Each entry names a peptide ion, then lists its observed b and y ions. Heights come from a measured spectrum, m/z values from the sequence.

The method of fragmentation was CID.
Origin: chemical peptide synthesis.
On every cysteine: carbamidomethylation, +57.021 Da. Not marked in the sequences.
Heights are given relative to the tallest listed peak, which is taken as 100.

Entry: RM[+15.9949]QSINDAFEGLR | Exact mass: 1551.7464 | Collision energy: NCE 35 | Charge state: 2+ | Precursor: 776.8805
质荷比,相对强度 (%),归属
288.2030,3,y2
304.1438,2,b2
345.2245,21,y3
346.6899,2,y6++
404.2034,3,y7++
431.1978,3,b7++
432.2024,2,b3
461.2249,1,y8++
474.2671,2,y4
519.2344,3,b4
540.2505,2,b9++
561.2829,2,y10++
604.7719,4,b10++
621.3355,6,y5
632.3185,3,b5
633.2826,4,b11++
692.3726,100,y6
746.3614,44,b6
807.3995,5,y7
861.3883,54,b7
921.4424,3,y8
932.4254,3,b8
1034.5265,4,y9
1079.4939,5,b9
1121.5586,3,y10
1208.5365,14,b10
1249.6172,3,y11
1265.5579,3,b11
1378.6420,10,b12
1396.6526,6,y12

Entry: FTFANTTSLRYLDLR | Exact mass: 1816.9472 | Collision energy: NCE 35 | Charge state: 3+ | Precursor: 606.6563
质荷比,相对强度 (%),归属
175.1190,1,y1
202.1186,1,y3++
249.1234,42,b2
258.6606,1,y4++
288.2030,100,y2
340.1923,1,y5++
396.1918,4,b3
403.2299,2,y3
418.2429,3,y6++
467.2289,9,b4
474.7849,5,y7++
516.3140,2,y4
518.3009,31,y8++
568.8248,19,y9++
570.2958,9,b10++
581.2719,5,b5
619.3486,18,y10++
651.8275,6,b11++
676.3701,86,y11++
679.3774,5,y5
682.3195,3,b6
708.3695,2,b12++
711.8886,69,y12++
765.8830,43,b13++
783.3672,3,b7
822.4250,1,b14++
835.9467,54,y14++
870.3992,1,b8
948.5625,1,y7
983.4833,1,b9
1035.5946,1,y8
1136.6422,3,y9
1139.5844,3,b10
1237.6899,1,y10
1302.6477,1,b11
1415.7318,1,b12

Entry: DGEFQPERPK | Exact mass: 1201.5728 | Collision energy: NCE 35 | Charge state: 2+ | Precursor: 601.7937
质荷比,相对强度 (%),归属
173.0557,1,b2
244.1656,4,y2
302.0983,14,b3
313.6847,1,y5++
377.7140,1,y6++
400.2667,10,y3
449.1667,11,b4
451.2481,12,y7++
480.2145,1,b8++
515.7695,2,y8++
529.3093,3,y4
544.2802,60,y9++
577.2253,9,b5
626.3621,100,y5
674.2780,1,b6
754.4206,15,y6
803.3206,3,b7
901.4890,7,y7
959.4218,11,b8
1030.5316,1,y8
1056.4745,1,b9

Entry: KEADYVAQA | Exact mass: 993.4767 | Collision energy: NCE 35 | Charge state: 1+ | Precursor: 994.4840
质荷比,相对强度 (%),归属
329.1819,14,b3
388.2191,4,y4
444.2089,85,b4
551.2824,20,y5
607.2722,25,b5
706.3406,100,b6
777.3777,76,b7
866.3890,6,y8
905.4363,36,b8

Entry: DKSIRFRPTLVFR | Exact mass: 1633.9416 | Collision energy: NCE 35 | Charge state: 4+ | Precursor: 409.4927
质荷比,相对强度 (%),归属
166.0842,1,b3++
175.1190,1,y1
200.7870,1,b5+++
211.1315,1,y3++
244.1292,1,b2
249.8098,1,b6+++
267.6736,1,y4++
296.8520,1,y7+++
300.6768,1,b5++
318.1974,1,y5++
322.1874,9,y2
331.1612,1,b3
334.1944,1,b8+++
366.7238,2,y6++
367.8770,1,b9+++
374.2110,1,b6++
397.9085,3,y9+++
421.2558,6,y3
435.6032,6,y10+++
438.5945,1,b11+++
444.2453,1,b4
444.7743,1,y7++
452.2616,1,b7++
464.6139,100,y11+++
487.6173,1,b12+++
500.7880,1,b8++
507.3122,15,y12+++
518.3085,3,y8++
534.3398,4,y4
551.3118,1,b9++
596.3591,1,y9++
600.3464,2,b5
607.8538,2,b10++
635.3875,1,y5
657.3881,2,b11++
696.4172,1,y11++
730.9222,1,b12++
732.4403,1,y6
747.4148,1,b6
1035.6099,1,y8

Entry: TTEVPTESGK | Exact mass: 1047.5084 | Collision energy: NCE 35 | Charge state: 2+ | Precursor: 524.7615
质荷比,相对强度 (%),归属
147.1128,1,y1
203.1026,17,b2
204.1343,1,y2
261.1319,1,y5++
291.1663,3,y3
309.6583,4,y6++
332.1452,17,b3
359.1925,1,y7++
420.2089,1,y4
423.7138,3,y8++
431.2137,38,b4
474.2376,3,y9++
618.3093,100,y6
629.3141,1,b6
717.3777,30,y7
758.3567,2,b7
845.3887,1,b8
846.4203,65,y8
902.4102,1,b9
947.4680,1,y9